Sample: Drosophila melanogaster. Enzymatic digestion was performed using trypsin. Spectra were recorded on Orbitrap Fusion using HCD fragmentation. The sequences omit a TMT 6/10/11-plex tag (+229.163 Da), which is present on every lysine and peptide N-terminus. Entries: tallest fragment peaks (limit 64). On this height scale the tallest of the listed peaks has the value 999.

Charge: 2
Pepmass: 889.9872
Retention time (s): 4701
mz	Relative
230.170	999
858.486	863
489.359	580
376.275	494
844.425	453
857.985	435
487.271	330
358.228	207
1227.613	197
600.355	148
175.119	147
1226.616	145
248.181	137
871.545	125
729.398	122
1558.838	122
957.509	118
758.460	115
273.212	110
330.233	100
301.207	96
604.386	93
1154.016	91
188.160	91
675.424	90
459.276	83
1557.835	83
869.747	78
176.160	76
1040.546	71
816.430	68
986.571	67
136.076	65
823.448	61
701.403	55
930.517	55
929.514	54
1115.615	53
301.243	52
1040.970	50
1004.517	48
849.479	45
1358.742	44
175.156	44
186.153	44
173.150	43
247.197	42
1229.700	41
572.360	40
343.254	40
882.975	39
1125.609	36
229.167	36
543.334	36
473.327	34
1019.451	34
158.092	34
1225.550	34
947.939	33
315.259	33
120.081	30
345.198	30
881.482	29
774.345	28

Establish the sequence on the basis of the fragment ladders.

From precursor m/z 889.9872 and charge 2+, the neutral mass comes to 1777.960 Da.

Starting from water plus a proton (19.018), the y series reads from the C-terminus:
y1 376.275: +357.257 = K(+229.16)
y2 489.359: +113.084 = L/I
y3 604.386: +115.027 = D
y4 675.424: +71.038 = A
Intact peptide (MH+) less the final y ion: 1103.54 = a gap, not read here

With a proton (1.007) as the starting point, the b ladder from the N-terminus reads:
b1 358.228: +357.221 = Q with the terminal +229.16
b2 487.271: +129.043 = E
b3 600.355: +113.084 = L/I
b4 729.398: +129.043 = E
b5 844.425: +115.027 = D
b6 957.509: +113.084 = L/I

Across the two ladders, b 957.509 to the complement of y 675.424: 147.04 = M(+15.99)

Match: QELEDLM(+15.99)ADIK, calculated mass 1777.954 Da. The steps do not tell L from I, so the letters chosen there are not shown by the ladders.

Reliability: 0.99
Peaks accounted for: {"230.170": "intact tag", "330.233": "a1", "358.228": "b1", "376.275": "y1", "459.276": "a2", "487.271": "b2", "489.359": "y2", "572.360": "a3", "600.355": "b3", "604.386": "y3", "675.424": "y4", "701.403": "a4", "729.398": "b4", "758.460": "y5-CH4SO", "816.430": "a5", "844.425": "b5", "857.985": "precursor-CH4SO^2", "858.486": "precursor-CH4SO^2 M+1", "871.545": "y6-CH4SO", "929.514": "a6", "930.517": "a6 M+1", "957.509": "b6", "986.571": "y7-CH4SO", "1040.546": "b7-CH4SO", "1115.615": "y8-CH4SO", "1226.616": "b9-CH4SO", "1227.613": "b9-CH4SO M+1"}